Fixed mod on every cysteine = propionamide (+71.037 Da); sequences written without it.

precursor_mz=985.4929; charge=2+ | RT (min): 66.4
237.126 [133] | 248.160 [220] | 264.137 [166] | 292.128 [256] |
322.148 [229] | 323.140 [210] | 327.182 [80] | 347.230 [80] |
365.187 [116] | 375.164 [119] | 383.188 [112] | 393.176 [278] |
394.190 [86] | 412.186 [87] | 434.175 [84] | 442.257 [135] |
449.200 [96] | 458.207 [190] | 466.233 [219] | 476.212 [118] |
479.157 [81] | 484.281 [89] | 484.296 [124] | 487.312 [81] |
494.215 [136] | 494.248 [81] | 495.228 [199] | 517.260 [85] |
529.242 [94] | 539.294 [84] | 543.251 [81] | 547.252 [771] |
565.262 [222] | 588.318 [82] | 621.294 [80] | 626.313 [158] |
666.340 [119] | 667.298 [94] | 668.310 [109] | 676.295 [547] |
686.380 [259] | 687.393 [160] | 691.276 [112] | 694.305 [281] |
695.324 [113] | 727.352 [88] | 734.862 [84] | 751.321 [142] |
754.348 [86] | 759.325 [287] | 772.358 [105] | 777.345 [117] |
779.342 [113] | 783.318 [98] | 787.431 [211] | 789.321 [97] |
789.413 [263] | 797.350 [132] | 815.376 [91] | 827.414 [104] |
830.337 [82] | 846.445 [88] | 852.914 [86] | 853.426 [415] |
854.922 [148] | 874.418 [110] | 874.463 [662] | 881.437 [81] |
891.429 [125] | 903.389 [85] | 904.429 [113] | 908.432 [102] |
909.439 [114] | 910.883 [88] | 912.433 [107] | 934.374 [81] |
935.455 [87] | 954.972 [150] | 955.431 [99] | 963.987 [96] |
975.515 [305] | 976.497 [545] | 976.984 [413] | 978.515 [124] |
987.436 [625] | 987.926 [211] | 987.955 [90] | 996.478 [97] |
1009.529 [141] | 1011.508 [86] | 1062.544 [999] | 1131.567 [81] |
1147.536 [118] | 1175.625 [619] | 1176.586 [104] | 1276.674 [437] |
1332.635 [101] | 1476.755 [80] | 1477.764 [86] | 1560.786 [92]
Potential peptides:
1. TYGATAETLSTSTTTHVTK (prob. 0.99)
Share of listed intensity explained: 52%; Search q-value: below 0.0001; Neutral mass: 1968.971 Da
Assignments: 1062.544 = y10; 547.252 = b6-H2O; 874.463 = y8; 1175.625 = y11; 676.295 = b7-H2O; 976.497 = precursor-H2O++; 1276.674 = y12; 853.426 = y17++; 976.984 = precursor-NH3++; 975.515 = y9; 694.305 = b7; 393.176 = b4; 789.413 = y15++; 686.380 = y6; 292.128 = int YGA; 565.262 = b6; 248.160 = y2; 787.431 = y7; 237.126 = a2; 375.164 = b4-H2O; 476.212 = b5-H2O; 777.345 = b8-H2O; 909.439 = b9 isotope; 912.433 = b18++; 908.432 = b9; 1560.786 = y15-NH3; 484.281 = y4; 852.914 = b17-H2O++; 1477.764 = y14 isotope; 588.318 = y11++; 347.230 = y3; 1476.755 = y14

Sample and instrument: Species sampled: Homo sapiens. The sample: material: cerebral cortex; clinical group: chronic traumatic encephalopathy; extract: sarkosyl-insoluble fraction. Digestion was done with trypsin. The instrument was timsTOF Pro.